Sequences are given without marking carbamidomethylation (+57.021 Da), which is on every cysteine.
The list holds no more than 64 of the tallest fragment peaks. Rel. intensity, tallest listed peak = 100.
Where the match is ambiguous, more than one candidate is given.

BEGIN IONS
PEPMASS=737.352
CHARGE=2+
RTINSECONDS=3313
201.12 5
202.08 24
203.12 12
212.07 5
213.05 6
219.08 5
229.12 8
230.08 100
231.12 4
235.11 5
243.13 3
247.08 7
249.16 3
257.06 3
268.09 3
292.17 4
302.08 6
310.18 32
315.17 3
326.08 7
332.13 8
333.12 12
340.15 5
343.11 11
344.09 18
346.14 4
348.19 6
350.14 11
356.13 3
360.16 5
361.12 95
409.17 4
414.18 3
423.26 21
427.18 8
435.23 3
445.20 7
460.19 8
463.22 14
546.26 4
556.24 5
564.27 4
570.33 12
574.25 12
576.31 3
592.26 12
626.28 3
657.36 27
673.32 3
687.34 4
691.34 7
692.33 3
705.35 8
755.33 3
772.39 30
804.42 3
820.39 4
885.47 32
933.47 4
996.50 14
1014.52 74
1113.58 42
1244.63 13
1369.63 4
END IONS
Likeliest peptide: NDMVEIDSFLYK
Posterior probability: 99%
Formula: C66H100N14O22S | Theoretical neutral mass: 1472.6857 Da | Cleavages seen: 9 of 11 | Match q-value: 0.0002 | Protein: Basic juvenile hormone-suppressible protein 1 (LOC113509921, A0A6J1WF64) | Residues: 556-567 | Protein's organism: Galleria mellonella | Neutral mass: 1472.689 Da
Fragment annotation:
230.08  b(2)
361.12  b(3)
1014.52  y(8)
1113.58  y(9)
885.47  y(7)
310.18  y(2)
772.39  y(6)
657.36  y(5)
202.08  a(2)
423.26  y(3)
344.09  b(3)-NH3
996.50  y(8)-H2O
463.22  int. IDSF
1244.63  y(10)
203.12  int. MV-CO
333.12  a(3)
570.33  y(4)
343.11  b(3)-H2O
350.14  int. DSF
229.12  int. VE
332.13  int. DSF-H2O
460.19  b(4)
247.08  int. DM
213.05  b(2)-NH3
348.19  int. SFL
212.07  b(2)-H2O
360.16  int. MVE
201.12  int. VE-CO
219.08  int. DM-CO
235.11  int. SF
231.12  int. MV
346.14  int. DMV
292.17  y(2)-H2O
243.13  int. EI

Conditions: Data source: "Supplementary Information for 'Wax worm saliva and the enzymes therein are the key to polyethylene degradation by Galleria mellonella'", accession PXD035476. Species: Galleria mellonella. Conditions of this sample: material: saliva; time: larva; medium: beeswax. Digested with trypsin. Mass spectrometer used: Q Exactive HF.